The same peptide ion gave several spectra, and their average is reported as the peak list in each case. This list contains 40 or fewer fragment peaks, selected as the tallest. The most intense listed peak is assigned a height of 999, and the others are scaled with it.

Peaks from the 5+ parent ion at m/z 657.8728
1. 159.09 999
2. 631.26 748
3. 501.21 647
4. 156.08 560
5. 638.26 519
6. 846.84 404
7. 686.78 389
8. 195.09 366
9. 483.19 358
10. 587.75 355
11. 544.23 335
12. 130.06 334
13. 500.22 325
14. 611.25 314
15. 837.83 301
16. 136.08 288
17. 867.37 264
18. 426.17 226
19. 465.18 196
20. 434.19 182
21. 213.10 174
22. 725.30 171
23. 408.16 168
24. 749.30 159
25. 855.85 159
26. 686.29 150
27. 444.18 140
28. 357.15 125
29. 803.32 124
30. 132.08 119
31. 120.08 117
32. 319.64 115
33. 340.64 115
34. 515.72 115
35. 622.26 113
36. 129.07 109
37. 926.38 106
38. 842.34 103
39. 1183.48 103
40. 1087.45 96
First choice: HGSGSGQSSGFGHHESSSWQSSGYTQHGSGSGH
Estimated probability: 99%
Modified residues: none
Molecular formula: C134H185N47O52
Calculated mass: 3284.3277 Da
Matched intensity: 88%
Bonds covered: 19 of 32
Source protein: Hornerin (HRNR, Q86YZ3)
Organism: Homo sapiens
Annotation: 159.09 = Imm-W; 631.26 = y13++; 501.21 = y6; 156.08 = y1; 638.26 = y7; 846.84 = b18-H2O++; 686.78 = y14-NH3++; 195.09 = b2; 483.19 = b6; 587.75 = y12++; 544.23 = y11++; 611.25 = b7; 136.08 = Imm-Y; 867.37 = y9; 426.17 = b5; 465.18 = b6-H2O; 434.19 = y9++; 213.10 = y2; 725.30 = b15++; 408.16 = b5-H2O; 749.30 = y8-NH3; 855.85 = b18++; 686.29 = y14-H2O++; 444.18 = y5; 357.15 = y4; 803.32 = b17-H2O++; 120.08 = Imm-F; 319.64 = y7++; 340.64 = b8-H2O++; 515.72 = y10++; 622.26 = y13-H2O++; 842.34 = b10; 1183.48 = b13; 1087.45 = y11

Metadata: Derived from Homo sapiens. Fragmentation = HCD.